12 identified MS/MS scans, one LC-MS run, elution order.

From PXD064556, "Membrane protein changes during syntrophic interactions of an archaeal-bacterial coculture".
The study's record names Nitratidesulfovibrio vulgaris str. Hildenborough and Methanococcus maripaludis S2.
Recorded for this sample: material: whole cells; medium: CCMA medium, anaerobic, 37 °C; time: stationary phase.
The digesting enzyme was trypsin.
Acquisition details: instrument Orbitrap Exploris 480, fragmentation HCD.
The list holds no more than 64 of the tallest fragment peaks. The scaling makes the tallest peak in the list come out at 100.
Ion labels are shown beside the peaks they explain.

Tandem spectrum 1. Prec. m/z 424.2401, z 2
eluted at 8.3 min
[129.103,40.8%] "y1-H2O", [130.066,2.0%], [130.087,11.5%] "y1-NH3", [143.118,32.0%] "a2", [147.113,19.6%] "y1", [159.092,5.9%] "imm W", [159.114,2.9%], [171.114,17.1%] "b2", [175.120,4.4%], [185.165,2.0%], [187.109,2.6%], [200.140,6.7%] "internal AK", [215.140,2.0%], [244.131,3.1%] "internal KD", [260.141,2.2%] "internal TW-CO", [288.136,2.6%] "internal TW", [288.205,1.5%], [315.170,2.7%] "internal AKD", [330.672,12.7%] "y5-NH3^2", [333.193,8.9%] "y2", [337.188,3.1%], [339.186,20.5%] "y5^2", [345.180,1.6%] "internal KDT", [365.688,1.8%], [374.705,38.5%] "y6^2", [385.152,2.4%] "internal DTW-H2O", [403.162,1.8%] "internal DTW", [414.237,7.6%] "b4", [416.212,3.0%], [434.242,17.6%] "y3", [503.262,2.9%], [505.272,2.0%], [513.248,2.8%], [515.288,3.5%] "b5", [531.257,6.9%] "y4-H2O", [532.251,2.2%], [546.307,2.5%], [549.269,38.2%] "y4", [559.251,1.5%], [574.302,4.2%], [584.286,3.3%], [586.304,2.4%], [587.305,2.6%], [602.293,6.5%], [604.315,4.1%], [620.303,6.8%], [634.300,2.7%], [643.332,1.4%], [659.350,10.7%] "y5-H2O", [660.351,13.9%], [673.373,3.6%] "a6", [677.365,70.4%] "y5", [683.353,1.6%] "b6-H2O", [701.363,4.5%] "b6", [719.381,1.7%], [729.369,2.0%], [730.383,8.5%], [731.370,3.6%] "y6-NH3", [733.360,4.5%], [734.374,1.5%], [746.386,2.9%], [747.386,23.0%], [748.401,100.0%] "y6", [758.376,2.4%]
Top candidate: VAKDTWK 99%
Modifications: none
Molecular formula: C39H62N10O11
Protein: Small ribosomal subunit protein eS1 (rps3ae, Q6LZG0)
Protein positions: 14-20
Measured neutral mass: 846.466 Da
Order not shown by the fragments: none

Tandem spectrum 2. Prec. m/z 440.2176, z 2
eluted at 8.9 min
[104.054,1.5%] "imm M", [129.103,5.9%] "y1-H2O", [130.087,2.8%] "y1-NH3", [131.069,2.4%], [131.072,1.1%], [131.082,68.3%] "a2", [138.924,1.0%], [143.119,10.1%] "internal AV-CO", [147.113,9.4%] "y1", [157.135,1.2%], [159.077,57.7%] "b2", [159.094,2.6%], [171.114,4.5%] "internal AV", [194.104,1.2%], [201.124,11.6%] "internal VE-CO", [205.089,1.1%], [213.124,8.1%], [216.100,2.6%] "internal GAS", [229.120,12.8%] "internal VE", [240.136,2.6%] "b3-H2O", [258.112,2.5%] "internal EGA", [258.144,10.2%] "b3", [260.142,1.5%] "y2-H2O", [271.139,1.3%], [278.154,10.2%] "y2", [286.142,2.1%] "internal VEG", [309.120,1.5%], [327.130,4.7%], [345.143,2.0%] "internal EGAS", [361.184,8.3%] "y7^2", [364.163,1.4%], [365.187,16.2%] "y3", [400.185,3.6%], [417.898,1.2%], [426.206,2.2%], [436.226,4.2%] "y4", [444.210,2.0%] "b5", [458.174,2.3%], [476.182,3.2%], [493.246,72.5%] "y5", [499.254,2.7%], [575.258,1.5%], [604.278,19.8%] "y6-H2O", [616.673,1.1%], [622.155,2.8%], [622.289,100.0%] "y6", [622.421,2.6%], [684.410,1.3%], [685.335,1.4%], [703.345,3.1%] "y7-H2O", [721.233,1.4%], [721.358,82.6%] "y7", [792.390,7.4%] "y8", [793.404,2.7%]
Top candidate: SAVEGASMK 99%
Modifications: none
Molecular formula: C35H62N10O14S
Protein: inorganic diphosphatase (ppaC, Q72BJ9)
Protein positions: 187-195
Measured neutral mass: 878.421 Da
Order not shown by the fragments: none

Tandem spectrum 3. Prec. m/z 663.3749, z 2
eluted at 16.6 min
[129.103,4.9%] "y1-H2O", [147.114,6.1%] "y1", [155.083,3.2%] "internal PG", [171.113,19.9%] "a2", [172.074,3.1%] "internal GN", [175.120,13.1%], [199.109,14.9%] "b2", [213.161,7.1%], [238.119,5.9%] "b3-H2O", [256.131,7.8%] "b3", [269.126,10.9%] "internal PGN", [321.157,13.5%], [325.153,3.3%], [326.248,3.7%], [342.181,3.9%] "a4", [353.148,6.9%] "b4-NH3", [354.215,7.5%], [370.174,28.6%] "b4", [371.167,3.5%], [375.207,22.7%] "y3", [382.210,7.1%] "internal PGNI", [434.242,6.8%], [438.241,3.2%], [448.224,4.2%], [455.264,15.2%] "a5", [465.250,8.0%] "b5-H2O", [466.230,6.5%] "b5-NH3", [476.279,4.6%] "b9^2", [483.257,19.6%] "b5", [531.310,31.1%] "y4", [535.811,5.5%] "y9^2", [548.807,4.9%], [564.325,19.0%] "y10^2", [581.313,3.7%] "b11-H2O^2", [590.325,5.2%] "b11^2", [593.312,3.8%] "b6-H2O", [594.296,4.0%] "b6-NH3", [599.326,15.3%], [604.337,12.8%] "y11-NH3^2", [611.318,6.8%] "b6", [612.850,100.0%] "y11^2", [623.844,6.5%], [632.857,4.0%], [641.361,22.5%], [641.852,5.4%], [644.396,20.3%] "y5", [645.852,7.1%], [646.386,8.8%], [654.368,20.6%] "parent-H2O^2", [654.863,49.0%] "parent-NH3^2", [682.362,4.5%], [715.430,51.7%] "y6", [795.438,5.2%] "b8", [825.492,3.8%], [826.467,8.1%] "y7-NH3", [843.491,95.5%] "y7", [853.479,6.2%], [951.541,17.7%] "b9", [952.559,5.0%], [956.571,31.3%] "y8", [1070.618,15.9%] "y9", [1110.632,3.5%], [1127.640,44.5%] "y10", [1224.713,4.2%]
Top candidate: TPGNIQAIRPMK 99%
Modifications: none
Molecular formula: C57H100N18O16S
Protein: Cell shape-determining protein MreB (mreB-1, Q72DZ0)
Protein positions: 68-79
Measured neutral mass: 1324.735 Da
Order not shown by the fragments: P10-M11

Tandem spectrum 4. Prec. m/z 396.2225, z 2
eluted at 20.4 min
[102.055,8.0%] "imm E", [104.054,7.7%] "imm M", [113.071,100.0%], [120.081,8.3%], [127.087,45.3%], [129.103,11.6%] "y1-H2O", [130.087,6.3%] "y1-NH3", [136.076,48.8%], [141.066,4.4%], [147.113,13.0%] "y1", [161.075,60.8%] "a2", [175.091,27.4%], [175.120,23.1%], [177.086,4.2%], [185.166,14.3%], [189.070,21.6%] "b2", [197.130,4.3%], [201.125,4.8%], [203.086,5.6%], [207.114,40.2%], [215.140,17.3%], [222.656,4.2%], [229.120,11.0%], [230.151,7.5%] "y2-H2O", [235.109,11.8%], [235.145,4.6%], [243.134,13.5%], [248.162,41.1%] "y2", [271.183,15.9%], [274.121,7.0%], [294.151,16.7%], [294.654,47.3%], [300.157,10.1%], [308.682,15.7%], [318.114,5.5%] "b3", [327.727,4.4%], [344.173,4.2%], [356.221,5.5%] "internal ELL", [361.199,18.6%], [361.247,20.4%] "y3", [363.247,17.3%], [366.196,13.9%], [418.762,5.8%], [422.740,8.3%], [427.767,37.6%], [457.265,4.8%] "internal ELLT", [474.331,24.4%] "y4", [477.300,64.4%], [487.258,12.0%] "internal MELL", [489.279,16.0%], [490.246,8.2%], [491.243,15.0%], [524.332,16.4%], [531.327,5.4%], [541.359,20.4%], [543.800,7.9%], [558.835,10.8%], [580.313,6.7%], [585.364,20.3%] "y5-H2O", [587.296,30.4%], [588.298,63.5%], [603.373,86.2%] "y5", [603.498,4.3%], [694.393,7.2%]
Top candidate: GMELLTK 99%
Modifications: none
Molecular formula: C34H62N8O11S
Protein: Amino acid ABC transporter, ATP-binding protein (DVU_0968, Q72DG1)
Protein positions: 122-128
Measured neutral mass: 790.430 Da
Order not shown by the fragments: G1-M2

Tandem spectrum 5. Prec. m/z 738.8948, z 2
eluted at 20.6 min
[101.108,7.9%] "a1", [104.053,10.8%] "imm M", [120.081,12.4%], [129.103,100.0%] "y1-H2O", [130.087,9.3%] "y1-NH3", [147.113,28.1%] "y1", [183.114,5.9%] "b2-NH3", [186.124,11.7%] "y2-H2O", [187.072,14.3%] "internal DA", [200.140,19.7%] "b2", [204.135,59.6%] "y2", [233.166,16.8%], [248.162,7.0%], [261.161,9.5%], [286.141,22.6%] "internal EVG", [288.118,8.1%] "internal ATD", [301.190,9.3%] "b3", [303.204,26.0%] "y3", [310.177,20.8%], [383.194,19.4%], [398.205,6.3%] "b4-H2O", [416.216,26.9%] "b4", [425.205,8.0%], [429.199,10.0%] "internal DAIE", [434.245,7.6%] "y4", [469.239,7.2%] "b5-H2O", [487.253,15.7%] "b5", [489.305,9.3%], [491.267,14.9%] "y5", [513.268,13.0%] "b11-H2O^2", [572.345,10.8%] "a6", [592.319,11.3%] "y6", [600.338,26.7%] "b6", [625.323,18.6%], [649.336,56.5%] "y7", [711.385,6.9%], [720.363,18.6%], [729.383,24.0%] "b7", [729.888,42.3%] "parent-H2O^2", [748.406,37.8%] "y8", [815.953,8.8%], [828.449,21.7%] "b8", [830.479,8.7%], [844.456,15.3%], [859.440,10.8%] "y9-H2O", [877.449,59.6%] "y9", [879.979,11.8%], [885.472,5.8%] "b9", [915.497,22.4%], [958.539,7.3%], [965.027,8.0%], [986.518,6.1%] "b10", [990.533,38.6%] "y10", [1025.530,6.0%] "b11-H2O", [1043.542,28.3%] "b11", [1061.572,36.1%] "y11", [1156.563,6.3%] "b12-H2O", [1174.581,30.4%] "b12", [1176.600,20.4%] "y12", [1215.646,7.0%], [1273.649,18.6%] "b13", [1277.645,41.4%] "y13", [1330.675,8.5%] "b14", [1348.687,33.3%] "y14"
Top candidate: KATDAIEVGTGMVGK 99%
Modifications: none
Molecular formula: C62H109N17O22S
Protein: Methyl-accepting chemotaxis protein (DVU_1869, Q72AX1)
Protein positions: 676-690
Measured neutral mass: 1475.775 Da
Order not shown by the fragments: none

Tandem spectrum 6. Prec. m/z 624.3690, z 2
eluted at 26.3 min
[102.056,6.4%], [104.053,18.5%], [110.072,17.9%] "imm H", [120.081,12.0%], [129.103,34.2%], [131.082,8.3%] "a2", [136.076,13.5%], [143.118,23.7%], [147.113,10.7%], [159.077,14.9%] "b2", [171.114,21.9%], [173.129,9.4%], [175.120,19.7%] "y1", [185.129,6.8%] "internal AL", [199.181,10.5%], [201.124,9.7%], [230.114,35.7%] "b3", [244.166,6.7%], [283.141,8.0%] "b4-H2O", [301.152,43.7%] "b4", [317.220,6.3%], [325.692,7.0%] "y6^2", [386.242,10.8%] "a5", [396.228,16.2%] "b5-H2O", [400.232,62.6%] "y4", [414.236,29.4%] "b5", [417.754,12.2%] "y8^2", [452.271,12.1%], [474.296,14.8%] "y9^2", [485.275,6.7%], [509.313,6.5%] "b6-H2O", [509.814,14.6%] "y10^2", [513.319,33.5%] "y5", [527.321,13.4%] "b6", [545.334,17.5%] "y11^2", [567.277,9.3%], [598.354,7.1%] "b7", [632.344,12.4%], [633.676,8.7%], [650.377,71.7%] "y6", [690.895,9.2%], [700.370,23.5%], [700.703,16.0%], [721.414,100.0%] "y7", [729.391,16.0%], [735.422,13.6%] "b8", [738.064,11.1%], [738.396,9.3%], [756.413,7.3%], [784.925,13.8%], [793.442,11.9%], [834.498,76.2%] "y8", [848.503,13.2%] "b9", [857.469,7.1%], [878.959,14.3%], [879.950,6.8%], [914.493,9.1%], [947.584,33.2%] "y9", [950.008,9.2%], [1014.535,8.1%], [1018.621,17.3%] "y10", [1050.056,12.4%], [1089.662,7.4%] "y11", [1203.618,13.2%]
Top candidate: SAAALLAHLPAGR 99%
Modifications: none
Molecular formula: C55H94N18O15
Protein: Sirohydrochlorin cobaltochelatase CbiKC (cbiKc, Q72CB8)
Protein positions: 143-155
Measured neutral mass: 1246.723 Da
Order not shown by the fragments: S1-A2, P10-G12

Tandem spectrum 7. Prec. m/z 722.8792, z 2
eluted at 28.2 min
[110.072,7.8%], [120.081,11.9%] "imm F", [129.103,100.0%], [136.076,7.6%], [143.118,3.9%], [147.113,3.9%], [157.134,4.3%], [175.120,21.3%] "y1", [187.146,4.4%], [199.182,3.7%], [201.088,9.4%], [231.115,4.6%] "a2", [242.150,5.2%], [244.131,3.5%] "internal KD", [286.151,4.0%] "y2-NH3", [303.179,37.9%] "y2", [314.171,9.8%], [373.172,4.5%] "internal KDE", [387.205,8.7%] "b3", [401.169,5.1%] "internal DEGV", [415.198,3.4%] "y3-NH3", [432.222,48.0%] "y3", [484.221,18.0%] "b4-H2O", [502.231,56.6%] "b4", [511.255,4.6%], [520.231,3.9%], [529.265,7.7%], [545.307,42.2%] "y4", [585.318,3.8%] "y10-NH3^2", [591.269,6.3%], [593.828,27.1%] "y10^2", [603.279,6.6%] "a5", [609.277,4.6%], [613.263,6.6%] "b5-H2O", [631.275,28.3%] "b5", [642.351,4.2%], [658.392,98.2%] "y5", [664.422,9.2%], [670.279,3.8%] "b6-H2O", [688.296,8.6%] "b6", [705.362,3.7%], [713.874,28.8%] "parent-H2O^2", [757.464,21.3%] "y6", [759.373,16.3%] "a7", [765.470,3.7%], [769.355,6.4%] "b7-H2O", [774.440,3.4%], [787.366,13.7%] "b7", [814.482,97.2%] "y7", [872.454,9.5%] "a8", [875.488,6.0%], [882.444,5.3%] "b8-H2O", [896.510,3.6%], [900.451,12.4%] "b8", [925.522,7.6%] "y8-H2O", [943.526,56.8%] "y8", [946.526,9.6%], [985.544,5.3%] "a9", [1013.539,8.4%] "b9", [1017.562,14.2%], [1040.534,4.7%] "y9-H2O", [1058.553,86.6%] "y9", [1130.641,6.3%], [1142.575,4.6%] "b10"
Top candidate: (-17.03)-QFKDEGVLIEQR 99%
Modifications: cyclisation to pyroglutamate on the N-terminus
Molecular formula: C64H101N17O21
Protein: biotin carboxylase (DVU_2226, Q729X1)
Protein positions: 206-217
Measured neutral mass: 1443.744 Da
Order not shown by the fragments: Q1-F2

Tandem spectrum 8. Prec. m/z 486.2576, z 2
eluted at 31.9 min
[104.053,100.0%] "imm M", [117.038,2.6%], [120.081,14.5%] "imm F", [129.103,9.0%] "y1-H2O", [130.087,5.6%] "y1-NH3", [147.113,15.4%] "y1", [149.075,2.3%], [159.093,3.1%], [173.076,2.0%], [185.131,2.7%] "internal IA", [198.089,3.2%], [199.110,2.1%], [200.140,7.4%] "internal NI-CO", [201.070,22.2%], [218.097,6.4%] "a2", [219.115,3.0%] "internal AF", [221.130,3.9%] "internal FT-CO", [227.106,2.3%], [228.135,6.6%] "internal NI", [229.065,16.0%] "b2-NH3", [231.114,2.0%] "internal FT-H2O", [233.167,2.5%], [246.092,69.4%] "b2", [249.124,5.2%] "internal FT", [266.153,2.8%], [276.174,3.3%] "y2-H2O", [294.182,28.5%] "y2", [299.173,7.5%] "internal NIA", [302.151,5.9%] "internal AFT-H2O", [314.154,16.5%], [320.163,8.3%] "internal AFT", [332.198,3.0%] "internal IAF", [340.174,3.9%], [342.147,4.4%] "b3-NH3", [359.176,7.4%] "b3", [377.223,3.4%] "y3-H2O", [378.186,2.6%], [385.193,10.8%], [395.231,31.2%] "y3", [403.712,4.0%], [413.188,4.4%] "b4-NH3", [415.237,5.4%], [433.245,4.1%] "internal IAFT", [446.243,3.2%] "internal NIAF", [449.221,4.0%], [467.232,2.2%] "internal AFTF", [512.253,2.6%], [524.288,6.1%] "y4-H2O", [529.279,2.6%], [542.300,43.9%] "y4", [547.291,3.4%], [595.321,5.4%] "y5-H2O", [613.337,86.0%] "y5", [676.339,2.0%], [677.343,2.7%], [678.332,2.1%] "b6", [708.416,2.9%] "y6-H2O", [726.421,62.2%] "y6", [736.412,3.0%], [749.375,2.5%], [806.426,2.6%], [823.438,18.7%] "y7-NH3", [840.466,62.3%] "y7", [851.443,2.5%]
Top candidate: MNIAFTFK 99%
Modifications: none
Molecular formula: C46H70N10O11S
Protein: Ribosome hibernation promoting factor (yfiA, Q72BK6)
Protein positions: 1-8
Measured neutral mass: 970.501 Da
Order not shown by the fragments: none

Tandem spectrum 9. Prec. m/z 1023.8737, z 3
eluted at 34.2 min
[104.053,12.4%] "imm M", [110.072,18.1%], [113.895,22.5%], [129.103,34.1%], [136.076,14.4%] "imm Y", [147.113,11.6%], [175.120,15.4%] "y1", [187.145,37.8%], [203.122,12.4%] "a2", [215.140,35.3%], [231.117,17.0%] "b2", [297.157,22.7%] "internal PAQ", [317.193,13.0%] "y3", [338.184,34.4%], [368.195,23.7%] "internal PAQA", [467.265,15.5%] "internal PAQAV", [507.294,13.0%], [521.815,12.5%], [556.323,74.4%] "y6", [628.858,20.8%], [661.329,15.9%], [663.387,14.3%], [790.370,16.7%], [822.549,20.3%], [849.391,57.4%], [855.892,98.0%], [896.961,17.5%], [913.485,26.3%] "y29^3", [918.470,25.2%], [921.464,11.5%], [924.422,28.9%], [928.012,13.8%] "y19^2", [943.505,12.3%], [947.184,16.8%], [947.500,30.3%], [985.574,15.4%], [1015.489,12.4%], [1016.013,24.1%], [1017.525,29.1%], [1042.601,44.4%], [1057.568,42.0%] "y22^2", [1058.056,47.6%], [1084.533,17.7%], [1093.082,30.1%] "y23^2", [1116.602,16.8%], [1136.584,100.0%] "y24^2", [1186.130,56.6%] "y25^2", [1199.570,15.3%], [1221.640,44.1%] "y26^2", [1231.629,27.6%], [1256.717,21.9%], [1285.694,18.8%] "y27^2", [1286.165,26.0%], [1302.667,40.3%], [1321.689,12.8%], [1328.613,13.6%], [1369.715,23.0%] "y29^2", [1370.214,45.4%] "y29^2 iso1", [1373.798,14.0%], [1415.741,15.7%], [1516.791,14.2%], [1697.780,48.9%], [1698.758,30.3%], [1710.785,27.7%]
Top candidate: VMTPAQAVSAGSDYLVVGRPVTGAADPAAAAR 90%
Modifications: none
Molecular formula: C132H217N39O43S
Protein: Orotidine 5'-phosphate decarboxylase (pyrF, Q72DM8)
Protein positions: 193-224
Measured neutral mass: 3068.599 Da
Order not shown by the fragments: V1-M2, P4-A5, G11-D13, Y14-D26, P27-A29
Apparently also in the isolation window: TIVAKPIVYGMTVPSNAEDYEEGVNFVK, charge 3, m/z 1024.20; its peaks: 147.113 -> y1; 215.140 -> b2; 507.294 -> y4; 663.387 -> y6; 822.549 -> b8; 1084.533 -> y9; 1199.570 -> y10; 1328.613 -> y11; 1373.798 -> b13; 1697.780 -> y15

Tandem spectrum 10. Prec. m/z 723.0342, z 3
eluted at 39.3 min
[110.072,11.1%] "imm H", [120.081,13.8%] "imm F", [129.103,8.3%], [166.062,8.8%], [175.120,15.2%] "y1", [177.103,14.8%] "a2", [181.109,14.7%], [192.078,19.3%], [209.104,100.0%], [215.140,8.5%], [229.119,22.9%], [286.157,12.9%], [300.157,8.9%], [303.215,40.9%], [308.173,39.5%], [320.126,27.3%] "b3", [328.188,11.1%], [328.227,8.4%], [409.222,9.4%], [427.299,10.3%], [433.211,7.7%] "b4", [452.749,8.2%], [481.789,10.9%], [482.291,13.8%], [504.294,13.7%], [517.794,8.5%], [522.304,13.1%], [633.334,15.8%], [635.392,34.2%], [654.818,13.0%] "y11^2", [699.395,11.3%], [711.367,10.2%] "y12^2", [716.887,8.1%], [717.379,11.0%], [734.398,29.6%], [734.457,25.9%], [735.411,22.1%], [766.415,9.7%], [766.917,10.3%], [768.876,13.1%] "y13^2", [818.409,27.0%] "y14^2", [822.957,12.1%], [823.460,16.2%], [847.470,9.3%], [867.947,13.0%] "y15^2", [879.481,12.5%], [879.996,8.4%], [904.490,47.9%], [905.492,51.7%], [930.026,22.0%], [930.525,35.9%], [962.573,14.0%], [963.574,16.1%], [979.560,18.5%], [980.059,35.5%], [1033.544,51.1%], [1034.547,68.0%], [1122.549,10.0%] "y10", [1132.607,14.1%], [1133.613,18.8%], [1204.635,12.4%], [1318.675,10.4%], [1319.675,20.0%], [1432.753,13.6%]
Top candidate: GFDLVVDIWGADHHGYIPR 90%
Modifications: none
Molecular formula: C101H143N27O27
Protein: Arginine--tRNA ligase (argS, Q72CN5)
Protein positions: 323-341
Measured neutral mass: 2166.081 Da
Order not shown by the fragments: G1-D3, G10-P18
Apparently also in the isolation window: AHVTLLVLDAVEGITSQDKR, charge 3, m/z 722.41; its peaks: 209.104 -> b2; 303.215 -> y2; 308.173 -> b3; 409.222 -> b4; 522.304 -> b5; 633.334 -> y5; 635.392 -> b6; 734.457 -> b7; 847.470 -> y7; 904.490 -> y8; 962.573 -> b9; 1132.607 -> y10

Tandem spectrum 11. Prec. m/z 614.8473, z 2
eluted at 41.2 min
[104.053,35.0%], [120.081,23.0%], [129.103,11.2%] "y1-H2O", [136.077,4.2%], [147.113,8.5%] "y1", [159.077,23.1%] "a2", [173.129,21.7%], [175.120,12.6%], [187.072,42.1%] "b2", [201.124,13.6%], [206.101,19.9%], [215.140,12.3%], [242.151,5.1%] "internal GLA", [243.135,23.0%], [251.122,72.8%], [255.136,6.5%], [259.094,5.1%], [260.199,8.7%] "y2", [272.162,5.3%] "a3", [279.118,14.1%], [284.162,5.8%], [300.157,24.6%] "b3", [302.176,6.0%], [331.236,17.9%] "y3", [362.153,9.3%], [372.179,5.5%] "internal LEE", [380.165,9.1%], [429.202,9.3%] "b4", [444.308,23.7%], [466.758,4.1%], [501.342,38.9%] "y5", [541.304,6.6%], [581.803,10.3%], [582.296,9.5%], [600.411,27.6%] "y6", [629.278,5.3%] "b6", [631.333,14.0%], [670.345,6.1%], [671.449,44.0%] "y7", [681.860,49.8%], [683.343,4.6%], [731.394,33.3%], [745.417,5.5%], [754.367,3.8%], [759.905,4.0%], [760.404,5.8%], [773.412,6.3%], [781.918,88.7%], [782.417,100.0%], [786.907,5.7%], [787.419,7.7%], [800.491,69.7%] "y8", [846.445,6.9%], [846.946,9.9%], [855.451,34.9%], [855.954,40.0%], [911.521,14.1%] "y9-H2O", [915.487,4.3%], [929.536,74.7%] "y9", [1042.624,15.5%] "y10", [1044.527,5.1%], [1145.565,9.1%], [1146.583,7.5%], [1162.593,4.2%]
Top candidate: DALEEAVGLALK 99%
Modifications: none
Molecular formula: C54H93N13O19
Protein: LPS export ABC transporter periplasmic protein LptC (DVU_1626, Q72BK9)
Protein positions: 39-50
Measured neutral mass: 1227.680 Da
Order not shown by the fragments: D1-A2, G8-L9

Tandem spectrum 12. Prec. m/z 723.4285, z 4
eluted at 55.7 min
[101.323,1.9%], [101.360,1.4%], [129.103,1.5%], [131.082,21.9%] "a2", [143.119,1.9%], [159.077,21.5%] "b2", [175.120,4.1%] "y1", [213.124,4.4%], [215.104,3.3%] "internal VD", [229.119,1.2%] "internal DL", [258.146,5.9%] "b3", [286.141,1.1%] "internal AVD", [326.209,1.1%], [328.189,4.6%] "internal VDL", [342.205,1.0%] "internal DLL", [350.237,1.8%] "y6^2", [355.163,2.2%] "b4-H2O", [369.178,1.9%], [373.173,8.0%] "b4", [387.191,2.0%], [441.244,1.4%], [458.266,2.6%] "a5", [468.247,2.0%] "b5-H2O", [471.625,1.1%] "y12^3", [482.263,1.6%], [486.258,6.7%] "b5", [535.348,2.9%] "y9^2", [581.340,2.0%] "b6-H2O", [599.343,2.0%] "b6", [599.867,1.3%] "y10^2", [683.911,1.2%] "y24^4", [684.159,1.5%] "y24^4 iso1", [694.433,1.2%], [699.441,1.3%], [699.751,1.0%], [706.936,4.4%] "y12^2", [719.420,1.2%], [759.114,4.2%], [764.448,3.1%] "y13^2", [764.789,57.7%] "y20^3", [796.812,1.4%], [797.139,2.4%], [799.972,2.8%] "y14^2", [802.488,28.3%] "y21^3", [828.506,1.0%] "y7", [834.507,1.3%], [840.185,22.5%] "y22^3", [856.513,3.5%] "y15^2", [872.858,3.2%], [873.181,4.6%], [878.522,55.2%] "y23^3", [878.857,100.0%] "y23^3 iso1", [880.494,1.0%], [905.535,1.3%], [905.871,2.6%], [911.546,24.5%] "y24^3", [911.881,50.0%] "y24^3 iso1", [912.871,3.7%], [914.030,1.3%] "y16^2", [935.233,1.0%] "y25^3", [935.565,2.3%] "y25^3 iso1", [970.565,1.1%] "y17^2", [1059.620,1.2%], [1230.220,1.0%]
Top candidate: SAVDLLPVRLDLADTLEKIEAALIRR 99%
Modifications: none
Molecular formula: C128H224N36O39
Protein: Sigma-54 dependent transcriptional regulator/response regulator (DVU_3220, Q725H6)
Protein positions: 399-424
Measured neutral mass: 2889.685 Da
Order not shown by the fragments: P7-R9, T15-L16, K18-I19, A21-R25